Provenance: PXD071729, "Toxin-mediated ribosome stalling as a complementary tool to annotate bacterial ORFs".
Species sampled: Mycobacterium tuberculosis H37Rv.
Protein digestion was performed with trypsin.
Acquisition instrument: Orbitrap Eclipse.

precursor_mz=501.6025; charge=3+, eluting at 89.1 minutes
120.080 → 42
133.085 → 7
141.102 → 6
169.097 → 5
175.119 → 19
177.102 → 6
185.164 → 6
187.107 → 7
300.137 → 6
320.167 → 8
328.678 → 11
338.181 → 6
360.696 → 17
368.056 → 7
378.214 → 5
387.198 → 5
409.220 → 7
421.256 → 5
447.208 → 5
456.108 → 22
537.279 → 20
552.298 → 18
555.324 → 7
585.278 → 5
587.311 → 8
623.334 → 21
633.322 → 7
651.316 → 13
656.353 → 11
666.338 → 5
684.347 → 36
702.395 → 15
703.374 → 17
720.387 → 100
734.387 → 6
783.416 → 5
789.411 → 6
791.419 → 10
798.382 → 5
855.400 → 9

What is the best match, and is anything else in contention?
VTHAQFVPAMFVR (0.99)

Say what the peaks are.
120.080 imm. F | 141.102 int(PA-CO) | 169.097 int(PA) | 175.119 y1 | 300.137 int(PAM) | 338.181 b3 | 360.696 y6++ | 409.220 b4 | 421.256 y3 | 447.208 int(PAMF) | 537.279 b5 | 552.298 y4 | 623.334 y5 | 656.353 a6 | 666.338 b6-H2O | 684.347 b6 | 720.387 y6 | 783.416 b7

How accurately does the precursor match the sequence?
From the calculated m/z, 501.6027, an error of -0.5 ppm follows.